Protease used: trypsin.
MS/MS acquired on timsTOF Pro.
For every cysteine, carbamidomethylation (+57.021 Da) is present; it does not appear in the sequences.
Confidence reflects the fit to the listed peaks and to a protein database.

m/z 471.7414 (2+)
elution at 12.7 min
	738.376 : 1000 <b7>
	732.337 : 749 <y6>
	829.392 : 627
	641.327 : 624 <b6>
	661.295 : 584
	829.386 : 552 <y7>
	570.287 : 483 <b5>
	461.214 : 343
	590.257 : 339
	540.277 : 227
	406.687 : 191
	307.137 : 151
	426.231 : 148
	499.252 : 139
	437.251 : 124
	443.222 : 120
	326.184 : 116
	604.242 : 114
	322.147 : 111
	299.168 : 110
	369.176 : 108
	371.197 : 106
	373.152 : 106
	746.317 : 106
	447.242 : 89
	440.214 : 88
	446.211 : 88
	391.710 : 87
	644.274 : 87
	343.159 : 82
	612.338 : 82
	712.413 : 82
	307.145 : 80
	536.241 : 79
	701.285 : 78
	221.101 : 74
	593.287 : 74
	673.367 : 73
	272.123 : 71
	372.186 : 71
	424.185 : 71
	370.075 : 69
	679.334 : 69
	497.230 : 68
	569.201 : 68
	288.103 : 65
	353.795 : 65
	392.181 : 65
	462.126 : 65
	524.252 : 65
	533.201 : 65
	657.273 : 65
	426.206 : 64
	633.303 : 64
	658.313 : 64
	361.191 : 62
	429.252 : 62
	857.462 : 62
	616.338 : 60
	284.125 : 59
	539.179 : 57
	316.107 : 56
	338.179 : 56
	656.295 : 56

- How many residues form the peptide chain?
  Its length is 8 residues.

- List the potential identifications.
  LPDPFAPW [fairly high, 95%]

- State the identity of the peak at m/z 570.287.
  The signal at m/z 570.287 is annotated b5: the first 5 residues (LPDPF), charge 1+.